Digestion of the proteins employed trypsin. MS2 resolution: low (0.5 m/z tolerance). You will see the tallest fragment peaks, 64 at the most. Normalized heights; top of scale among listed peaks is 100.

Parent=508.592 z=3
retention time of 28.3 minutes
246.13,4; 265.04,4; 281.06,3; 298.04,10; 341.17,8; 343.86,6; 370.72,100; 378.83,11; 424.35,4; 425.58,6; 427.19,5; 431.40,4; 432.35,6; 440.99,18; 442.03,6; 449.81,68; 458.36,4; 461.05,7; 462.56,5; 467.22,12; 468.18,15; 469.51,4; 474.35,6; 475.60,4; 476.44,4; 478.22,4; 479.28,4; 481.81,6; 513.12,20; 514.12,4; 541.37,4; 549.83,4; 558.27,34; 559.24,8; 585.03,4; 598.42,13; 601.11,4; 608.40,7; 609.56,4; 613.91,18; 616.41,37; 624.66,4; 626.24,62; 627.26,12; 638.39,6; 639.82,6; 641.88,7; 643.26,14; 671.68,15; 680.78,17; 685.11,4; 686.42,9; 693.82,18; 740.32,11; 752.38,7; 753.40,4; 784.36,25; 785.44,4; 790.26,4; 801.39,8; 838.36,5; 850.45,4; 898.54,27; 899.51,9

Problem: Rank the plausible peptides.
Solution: HC[Carbamidomethyl]GSAIPDKPSLNK
Match probability: 0.99

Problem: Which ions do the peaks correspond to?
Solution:
b2 298.04
y8++ 449.81
b5 513.12
b5 13C 514.12
y5 558.27
y5 13C 559.24
y12++ 613.91
b6 626.24
b6 13C 627.26
b13-NH3++ or b13-H2O++ 680.78
y6 686.42
y13++ 693.82
y7-NH3 784.36
y7-NH3 13C 785.44
y7 801.39
b8 838.36
y8 898.54
y8 13C 899.51

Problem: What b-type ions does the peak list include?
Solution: b2, b5, b6 and b8.

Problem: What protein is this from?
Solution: Centriolar coiled-coil protein of 110 kDa (Ccp110, Q7TSH4, Mus musculus), residues 284 to 297 (other genes whose proteins hold it: 1).

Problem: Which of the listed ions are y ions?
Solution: y5, y6, y7, y8, y12 and y13.